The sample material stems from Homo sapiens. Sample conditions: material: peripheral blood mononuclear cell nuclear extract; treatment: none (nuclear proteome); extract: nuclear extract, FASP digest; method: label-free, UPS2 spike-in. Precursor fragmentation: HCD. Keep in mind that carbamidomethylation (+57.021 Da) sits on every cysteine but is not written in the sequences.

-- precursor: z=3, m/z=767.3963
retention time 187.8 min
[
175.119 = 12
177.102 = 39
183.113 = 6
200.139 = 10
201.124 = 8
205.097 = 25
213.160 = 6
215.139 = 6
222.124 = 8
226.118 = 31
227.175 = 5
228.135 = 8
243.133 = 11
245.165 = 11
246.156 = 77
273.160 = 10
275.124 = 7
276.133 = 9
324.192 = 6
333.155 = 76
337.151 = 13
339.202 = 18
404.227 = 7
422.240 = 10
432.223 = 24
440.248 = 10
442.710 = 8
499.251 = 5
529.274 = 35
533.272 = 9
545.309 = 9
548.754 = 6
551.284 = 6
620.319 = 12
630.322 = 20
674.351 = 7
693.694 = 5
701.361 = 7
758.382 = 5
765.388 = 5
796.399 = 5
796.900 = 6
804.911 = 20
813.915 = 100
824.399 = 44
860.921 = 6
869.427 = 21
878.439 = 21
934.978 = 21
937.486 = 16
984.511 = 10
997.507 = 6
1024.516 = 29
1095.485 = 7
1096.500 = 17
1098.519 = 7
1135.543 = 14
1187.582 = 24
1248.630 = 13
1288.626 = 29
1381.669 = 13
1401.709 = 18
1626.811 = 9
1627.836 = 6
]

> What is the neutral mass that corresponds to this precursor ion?
A neutral mass of 2299.167 Da follows from (m/z − 1.00728) × 3.

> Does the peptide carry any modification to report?
No.

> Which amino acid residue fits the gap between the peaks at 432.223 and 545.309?
A residue mass of 113.084, that of leucine or isoleucine (L/I), matches the observed gap of 113.086.

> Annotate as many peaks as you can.
175.119 [y1] | 246.156 [y2] | 529.274 [y5] | 630.322 [y6] | 824.399 [y8] | 937.486 [y9] | 1024.516 [y10] | 1187.582 [y11] | 1288.626 [y12] | 1401.709 [y13] | 701.361 [y13^2+] | 765.388 [y14^2+] | 1626.811 [y15] | 813.915 [y15^2+] | 878.439 [y16^2+] | 984.511 [y18^2+] | 205.097 [b2] | 333.155 [b3] | 432.223 [b4] | 545.309 [b5] | 674.351 [b6] | 934.978 [b17^2+] | 804.911 [y15-H2O^2+] | 869.427 [y16-H2O^2+] | 177.102 [a2] | 404.227 [a4] | 183.113 [int SI-H2O] | 200.139 [int QV-CO] | 201.124 [int SI] | 213.160 [int VL] | 215.139 [int LT] | 226.118 [int PQ] | 228.135 [int QV] | 243.133 [int LE] | 276.133 [int FQ] | 339.202 [int PQL] | 440.248 [int PQLT]

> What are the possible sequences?
GFQVLEPQLTYSIGHTPADAR 0.99

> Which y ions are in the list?
y1, y2, y5, y6, y8, y9, y10, y11, y12, y13, y14, y15, y16 and y18.